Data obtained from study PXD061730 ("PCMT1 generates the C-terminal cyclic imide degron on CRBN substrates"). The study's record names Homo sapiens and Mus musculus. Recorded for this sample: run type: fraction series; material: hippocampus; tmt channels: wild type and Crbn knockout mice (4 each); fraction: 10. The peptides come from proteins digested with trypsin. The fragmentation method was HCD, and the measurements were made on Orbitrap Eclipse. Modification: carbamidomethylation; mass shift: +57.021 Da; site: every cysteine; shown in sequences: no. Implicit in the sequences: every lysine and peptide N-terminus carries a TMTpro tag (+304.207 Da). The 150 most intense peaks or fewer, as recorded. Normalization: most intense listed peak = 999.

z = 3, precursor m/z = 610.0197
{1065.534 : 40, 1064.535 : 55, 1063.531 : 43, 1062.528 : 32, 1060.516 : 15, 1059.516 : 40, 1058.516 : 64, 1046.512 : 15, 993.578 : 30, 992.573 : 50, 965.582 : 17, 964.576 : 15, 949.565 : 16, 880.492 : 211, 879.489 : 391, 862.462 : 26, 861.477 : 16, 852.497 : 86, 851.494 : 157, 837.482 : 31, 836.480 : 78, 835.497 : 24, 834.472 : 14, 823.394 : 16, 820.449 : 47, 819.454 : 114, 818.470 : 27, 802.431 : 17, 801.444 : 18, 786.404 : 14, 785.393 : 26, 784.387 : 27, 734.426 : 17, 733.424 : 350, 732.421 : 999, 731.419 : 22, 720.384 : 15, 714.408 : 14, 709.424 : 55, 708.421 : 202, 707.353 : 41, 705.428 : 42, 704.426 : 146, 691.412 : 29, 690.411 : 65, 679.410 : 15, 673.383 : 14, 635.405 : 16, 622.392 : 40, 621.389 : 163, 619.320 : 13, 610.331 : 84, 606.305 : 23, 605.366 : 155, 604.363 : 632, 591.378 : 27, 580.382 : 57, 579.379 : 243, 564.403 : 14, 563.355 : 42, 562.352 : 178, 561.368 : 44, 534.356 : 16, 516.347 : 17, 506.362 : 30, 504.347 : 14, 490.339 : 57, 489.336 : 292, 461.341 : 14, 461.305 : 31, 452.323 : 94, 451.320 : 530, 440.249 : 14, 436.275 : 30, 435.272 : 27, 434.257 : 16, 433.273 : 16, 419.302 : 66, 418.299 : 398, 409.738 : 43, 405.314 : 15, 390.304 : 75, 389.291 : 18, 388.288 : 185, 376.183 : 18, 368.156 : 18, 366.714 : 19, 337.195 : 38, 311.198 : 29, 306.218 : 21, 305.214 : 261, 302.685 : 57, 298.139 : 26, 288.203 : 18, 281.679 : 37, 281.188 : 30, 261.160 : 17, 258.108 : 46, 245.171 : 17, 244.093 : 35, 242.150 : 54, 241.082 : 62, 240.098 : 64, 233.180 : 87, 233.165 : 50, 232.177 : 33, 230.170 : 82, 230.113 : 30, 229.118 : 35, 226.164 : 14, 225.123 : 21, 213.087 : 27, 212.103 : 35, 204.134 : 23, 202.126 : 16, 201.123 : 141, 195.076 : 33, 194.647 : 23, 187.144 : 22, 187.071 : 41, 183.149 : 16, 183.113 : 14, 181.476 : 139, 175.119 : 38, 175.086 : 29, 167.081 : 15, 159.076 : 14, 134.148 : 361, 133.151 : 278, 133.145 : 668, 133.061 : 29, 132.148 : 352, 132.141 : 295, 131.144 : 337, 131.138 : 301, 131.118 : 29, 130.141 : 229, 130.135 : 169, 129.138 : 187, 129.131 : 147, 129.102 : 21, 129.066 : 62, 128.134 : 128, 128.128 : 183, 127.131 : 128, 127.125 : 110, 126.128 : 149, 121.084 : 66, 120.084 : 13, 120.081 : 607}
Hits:
1) LADQFLQEQK [0.99]
Modified residues: only the fixed ones
Formula: C70[13C]14H136N16[15N]4O24
Precursor mass error: -0.8 ppm
Source protein: Protein GOLM2 (Golm2, Q6P2L7)
Neutral mass: 1827.037 Da
Marked peaks: 451.32 (y1), 226.16 (y1++), 579.38 (y2), 708.42 (y3), 836.48 (y4), 949.57 (y5), 418.30 (b1), 489.34 (b2), 604.36 (b3), 732.42 (b4), 879.49 (b5), 992.57 (b6), 561.37 (y2-H2O), 562.35 (y2-NH3), 281.68 (y2-NH3++), 690.41 (y3-H2O), 818.47 (y4-H2O), 819.45 (y4-NH3), 409.74 (y4-H2O++), 714.41 (b4-H2O), 861.48 (b5-H2O), 862.46 (b5-NH3), 390.30 (a1), 461.34 (a2), 704.43 (a4), 851.49 (a5), 964.58 (a6), 159.08 (internal AD-CO), 187.07 (internal AD), 230.11 (internal QE-CO), 233.17 (internal FL-CO), 240.10 (internal QE-H2O), 242.15 (internal LQ), 244.09 (internal DQ), 258.11 (internal QE), 261.16 (internal FL), 120.08 (imm. F), 305.21 (tag ion), 126.13 (reporter), 127.13 (reporter), 127.13 (reporter), 128.13 (reporter), 128.13 (reporter), 129.13 (reporter), 129.14 (reporter), 130.14 (reporter), 130.14 (reporter), 131.14 (reporter), 131.14 (reporter), 132.14 (reporter), 132.15 (reporter), 133.15 (reporter), 133.15 (reporter), 134.15 (reporter), 121.08 (imm. F isotope), 306.22 (tag ion isotope), 419.30 (b1 isotope), 452.32 (y1 isotope), 490.34 (b2 isotope), 563.36 (y2-NH3 isotope), 580.38 (y2 isotope), 605.37 (b3 isotope), 691.41 (y3-H2O isotope), 705.43 (a4 isotope), 709.42 (y3 isotope), 733.42 (b4 isotope), 734.43 (b4 2nd isotope), 837.48 (y4 isotope), 852.50 (a5 isotope), 880.49 (b5 isotope), 965.58 (a6 isotope), 993.58 (b6 isotope)